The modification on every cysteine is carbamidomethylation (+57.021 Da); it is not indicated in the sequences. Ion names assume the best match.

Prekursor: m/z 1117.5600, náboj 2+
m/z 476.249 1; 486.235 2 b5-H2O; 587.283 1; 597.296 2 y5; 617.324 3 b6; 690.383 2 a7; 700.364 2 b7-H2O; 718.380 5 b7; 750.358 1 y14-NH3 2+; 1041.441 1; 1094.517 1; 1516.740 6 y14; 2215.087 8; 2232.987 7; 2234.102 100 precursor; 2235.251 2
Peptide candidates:
#1 MGTTILTPTADGDLHIAYTSR, 0.60
Neutral mass: 2233.105 Da

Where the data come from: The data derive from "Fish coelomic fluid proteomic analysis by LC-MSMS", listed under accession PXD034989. Protein digestion was performed with trypsin. The measurements were made on timsTOF Pro.